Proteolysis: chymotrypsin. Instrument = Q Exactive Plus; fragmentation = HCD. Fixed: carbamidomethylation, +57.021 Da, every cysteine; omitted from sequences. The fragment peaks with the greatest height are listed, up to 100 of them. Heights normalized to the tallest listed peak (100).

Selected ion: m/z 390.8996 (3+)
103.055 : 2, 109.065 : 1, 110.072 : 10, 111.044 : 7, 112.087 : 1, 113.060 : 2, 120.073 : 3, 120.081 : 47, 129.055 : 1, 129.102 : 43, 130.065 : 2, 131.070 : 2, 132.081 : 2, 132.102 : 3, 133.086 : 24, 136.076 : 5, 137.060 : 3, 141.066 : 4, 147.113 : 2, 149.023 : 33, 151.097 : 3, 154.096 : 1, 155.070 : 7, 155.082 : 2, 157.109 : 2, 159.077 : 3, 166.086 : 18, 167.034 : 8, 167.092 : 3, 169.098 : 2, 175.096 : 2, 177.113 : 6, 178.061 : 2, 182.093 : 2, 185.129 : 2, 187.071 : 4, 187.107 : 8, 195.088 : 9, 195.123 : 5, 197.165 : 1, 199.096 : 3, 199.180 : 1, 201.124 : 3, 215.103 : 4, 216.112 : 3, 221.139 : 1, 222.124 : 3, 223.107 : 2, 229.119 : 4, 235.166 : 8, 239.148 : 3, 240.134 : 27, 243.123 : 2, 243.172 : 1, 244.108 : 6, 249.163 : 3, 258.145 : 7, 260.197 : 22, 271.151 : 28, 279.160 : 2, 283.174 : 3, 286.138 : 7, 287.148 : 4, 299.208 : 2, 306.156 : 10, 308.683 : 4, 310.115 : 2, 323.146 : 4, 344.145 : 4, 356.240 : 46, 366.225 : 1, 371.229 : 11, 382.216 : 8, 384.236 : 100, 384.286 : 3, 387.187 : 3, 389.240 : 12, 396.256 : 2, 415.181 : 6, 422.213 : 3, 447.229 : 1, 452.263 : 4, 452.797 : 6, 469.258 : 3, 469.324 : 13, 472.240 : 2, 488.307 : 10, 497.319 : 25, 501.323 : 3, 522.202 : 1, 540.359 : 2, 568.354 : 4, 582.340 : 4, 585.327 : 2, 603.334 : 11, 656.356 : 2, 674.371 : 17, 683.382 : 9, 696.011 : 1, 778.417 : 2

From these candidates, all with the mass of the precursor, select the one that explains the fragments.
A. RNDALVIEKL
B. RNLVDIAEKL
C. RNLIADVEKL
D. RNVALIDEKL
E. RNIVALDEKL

Answer: C
The b and y ion matches total 5 for A, 6 for B, 13 for C, 5 for D and 6 for E.

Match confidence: 0.99
Marked peaks:
imm R-NH3	112.087
y1	132.102
AD-CO internal	159.077
IA internal	185.129
AD internal	187.071
DV-CO internal	187.107
y3++	195.123
VE-CO internal	201.124
DV internal	215.103
VE internal	229.119
EK-H2O internal	240.134
y2-NH3	243.172
b4++	249.163
EK internal	258.145
y2	260.197
b2	271.151
ADV internal	286.138
DVE internal	344.145
a3	356.240
b3-H2O	366.225
y3-H2O	371.229
b3	384.236
y3	389.240
ADVE internal	415.181
a4	469.324
DVEK internal	472.240
y4	488.307
b4	497.319
a5	540.359
b5	568.354
y5-H2O	585.327
y5	603.334
y6-H2O	656.356
y6	674.371
b6	683.382